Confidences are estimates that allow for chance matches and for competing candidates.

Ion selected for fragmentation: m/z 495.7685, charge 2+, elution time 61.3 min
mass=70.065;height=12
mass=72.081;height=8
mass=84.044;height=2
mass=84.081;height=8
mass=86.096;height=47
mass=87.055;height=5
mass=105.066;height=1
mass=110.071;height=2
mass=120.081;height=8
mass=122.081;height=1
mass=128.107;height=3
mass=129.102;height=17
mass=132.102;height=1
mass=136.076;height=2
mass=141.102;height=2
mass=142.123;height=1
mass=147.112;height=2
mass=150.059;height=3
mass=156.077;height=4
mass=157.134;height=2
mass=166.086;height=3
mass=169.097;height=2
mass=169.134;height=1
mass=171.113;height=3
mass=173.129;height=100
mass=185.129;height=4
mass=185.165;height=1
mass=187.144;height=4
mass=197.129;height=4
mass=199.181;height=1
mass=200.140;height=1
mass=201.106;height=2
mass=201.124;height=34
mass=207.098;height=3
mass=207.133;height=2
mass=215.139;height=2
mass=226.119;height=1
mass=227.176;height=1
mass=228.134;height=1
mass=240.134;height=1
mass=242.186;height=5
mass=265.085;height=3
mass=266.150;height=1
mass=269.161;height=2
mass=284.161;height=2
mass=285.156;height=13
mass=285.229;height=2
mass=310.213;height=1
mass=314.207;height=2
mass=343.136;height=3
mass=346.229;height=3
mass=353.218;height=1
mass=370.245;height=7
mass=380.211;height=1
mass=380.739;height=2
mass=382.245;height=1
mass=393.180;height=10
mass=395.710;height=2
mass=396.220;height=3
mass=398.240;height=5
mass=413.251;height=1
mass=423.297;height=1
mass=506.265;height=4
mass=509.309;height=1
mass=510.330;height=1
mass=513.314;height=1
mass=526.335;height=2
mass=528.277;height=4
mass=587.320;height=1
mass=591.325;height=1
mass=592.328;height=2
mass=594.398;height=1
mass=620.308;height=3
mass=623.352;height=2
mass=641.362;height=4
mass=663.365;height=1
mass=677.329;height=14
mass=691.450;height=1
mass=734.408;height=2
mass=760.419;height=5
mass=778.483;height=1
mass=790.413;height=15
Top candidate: SILGNLKDM, 0.99
Molecular formula: C42H75N11O14S
Theoretical neutral mass: 989.5216 Da
Precursor error: +0.9 ppm
Matched intensity: 64%
Bond coverage: 7 of 8
Protein match: Synaptosomal-associated protein 23 (SNAP23, O00161)
Protein's organism: Homo sapiens
Residues the ladder does not order: S1-I2
Peak labels: 173.129 (a2+) | 86.096 (immonium L/I) | 201.124 (b2+) | 790.413 (y7+) | 677.329 (y6+) | 285.156 (internal LGN) | 393.180 (y3+) | 84.081 (immonium K-NH3) | 242.186 (internal LK) | 398.240 (internal ILGN) | 87.055 (immonium N) | 506.265 (y4+) | 150.059 (y1+) | 620.308 (y5+) | 171.113 (internal LG) | 265.085 (y2+) | 395.710 (y7++) | 314.207 (b3+) | 199.181 (internal IL-CO) | 200.140 (internal NL-CO) | 353.218 (b4-H2O+) | 413.251 (internal GNLK) | 228.134 (internal NL) | 227.176 (internal IL)

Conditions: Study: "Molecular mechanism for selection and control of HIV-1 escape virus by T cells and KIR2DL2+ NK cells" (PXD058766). The study covers Homo sapiens and Human immunodeficiency virus 1. Experimental condition: strain: CD4.221-C*12:02; material: B lymphoblastoid cells; treatment: HIV-1 NL4-3 PolV472A infection; genotype: virus Pol V472A mutant; time: 3 days post infection; extract: HLA class I peptides (W6/32 immunoprecipitation); fraction: even fraction pool. A protease was not used on the sample before the peptides were measured. Recorded on Q Exactive HF.